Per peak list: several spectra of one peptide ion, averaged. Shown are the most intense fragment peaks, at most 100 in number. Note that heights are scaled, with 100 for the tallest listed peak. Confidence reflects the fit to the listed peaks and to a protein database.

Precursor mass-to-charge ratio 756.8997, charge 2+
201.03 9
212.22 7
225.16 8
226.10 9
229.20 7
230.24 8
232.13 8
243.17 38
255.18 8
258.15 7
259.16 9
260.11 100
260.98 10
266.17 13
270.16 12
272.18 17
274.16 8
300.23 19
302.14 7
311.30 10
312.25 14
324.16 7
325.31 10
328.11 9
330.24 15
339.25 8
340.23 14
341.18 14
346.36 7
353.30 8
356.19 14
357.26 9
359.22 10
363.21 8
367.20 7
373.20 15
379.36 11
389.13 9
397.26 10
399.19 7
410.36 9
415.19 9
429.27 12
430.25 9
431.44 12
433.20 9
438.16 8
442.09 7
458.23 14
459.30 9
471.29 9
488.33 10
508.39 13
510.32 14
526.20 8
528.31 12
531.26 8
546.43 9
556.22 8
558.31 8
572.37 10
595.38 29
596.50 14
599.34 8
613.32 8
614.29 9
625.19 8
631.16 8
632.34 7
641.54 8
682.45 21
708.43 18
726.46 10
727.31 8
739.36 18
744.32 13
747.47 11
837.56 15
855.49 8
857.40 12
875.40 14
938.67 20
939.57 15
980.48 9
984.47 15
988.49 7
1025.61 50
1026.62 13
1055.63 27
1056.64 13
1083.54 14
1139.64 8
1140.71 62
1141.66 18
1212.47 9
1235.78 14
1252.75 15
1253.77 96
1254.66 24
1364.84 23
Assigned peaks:
y3	379.36
y4	508.39
y5	595.38
y6	708.43
y7	837.56
y8	938.67
y9	1025.61
y10	1140.71
y11	1253.77
b3	373.20
b4	488.33
b3-NH3	356.19
b4-NH3	471.29
b5-NH3	558.31
b9-NH3	988.49
a2	232.13
b2-NH3 or y2-NH3	243.17
b2 or y2	260.11
y5 iso1	596.50
y8 iso1	939.57
y9 iso1	1026.62
y10 iso1	1141.66
y11 iso1	1254.66
Proposed peptide: MQLN(deam)STEISEL(+6)IK
ID confidence: firm, 99%
Elemental formula: C58[13C]6H111N15O24S
Bonds covered: 9 of 12
From protein: ATP synthase subunit alpha (atpA, P0ABB0)
Location: 1-13
Protein's organism: Escherichia coli

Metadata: Sample origin: Escherichia coli. Peptide fragmentation: HCD. Expect fragment mass errors of up to 0.5 m/z.